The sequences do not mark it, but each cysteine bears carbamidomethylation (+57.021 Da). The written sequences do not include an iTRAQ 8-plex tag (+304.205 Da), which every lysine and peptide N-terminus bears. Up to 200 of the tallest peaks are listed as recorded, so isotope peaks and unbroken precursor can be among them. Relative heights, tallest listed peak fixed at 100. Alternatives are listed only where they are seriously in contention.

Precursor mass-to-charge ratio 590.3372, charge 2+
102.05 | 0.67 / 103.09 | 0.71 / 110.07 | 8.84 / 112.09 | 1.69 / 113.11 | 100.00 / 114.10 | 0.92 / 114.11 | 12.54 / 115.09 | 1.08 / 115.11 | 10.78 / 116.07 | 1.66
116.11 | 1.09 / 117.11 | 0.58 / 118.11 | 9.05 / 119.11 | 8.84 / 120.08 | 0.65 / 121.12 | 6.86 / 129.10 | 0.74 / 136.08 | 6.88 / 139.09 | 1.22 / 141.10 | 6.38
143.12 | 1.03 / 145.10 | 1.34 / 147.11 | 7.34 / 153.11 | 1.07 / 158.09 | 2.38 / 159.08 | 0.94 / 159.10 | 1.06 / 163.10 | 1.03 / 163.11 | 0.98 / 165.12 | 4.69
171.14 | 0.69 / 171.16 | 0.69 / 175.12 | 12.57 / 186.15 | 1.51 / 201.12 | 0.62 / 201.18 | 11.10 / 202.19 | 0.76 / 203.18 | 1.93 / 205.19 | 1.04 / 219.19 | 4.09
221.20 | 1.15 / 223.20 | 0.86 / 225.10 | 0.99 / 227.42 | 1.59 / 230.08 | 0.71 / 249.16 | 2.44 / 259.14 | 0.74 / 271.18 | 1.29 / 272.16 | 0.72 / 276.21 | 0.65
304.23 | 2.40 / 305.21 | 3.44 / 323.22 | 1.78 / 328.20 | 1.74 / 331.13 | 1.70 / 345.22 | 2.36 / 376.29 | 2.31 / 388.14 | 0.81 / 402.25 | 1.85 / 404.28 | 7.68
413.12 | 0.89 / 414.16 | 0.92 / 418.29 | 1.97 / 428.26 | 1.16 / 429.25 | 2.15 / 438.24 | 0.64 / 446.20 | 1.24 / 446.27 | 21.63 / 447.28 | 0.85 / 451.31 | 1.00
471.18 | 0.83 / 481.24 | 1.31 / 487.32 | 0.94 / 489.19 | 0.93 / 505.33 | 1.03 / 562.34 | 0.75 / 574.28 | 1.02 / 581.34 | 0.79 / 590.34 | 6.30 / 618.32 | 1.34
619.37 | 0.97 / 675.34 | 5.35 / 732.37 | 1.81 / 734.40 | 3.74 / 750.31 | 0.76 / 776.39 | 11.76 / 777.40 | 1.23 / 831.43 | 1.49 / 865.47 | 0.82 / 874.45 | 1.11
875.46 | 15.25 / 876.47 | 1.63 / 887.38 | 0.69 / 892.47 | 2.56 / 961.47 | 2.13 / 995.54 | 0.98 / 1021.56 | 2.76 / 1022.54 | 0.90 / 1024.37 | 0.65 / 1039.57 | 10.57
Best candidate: VTGGDTGIR, probability 0.99
Mods: only the fixed ones
Chemical formula: C42[13C]7H86N15[15N]O17
Matched intensity: 64%
Bond coverage: 8 of 8
Measured neutral mass: 1178.660 Da
Peptide ends: one end was not made by the enzyme
Order not shown by the fragments: none
Explained peaks:
m/z 112.09: R-NH3 immonium
m/z 113.11: reporter
m/z 114.11: reporter
m/z 115.11: reporter
m/z 116.11: reporter
m/z 117.11: reporter
m/z 118.11: reporter
m/z 119.11: reporter
m/z 121.12: reporter
m/z 158.09: y1-NH3
m/z 175.12: y1
m/z 230.08: int(GGD)
m/z 271.18: y2-NH3
m/z 272.16: int(TGI)
m/z 305.21: whole tag
m/z 328.20: y3-NH3
m/z 331.13: int(TGGD)
m/z 345.22: y3
m/z 376.29: a1
m/z 404.28: b1
m/z 428.26: y4-H2O
m/z 429.25: y4-NH3
m/z 446.27: y4
m/z 447.28: y4 13C
m/z 487.32: b2-H2O
m/z 505.33: b2
m/z 590.34: precursor++
m/z 618.32: y6
m/z 619.37: b4
m/z 675.34: y7
m/z 734.40: b5
m/z 776.39: y8
m/z 777.40: y8 13C
m/z 874.45: b7-H2O
m/z 892.47: b7

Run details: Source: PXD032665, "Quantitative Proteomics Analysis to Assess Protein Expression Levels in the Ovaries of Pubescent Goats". Sampled organism(s): Capra hircus. Protease: trypsin. Spectrometer: Q Exactive HF.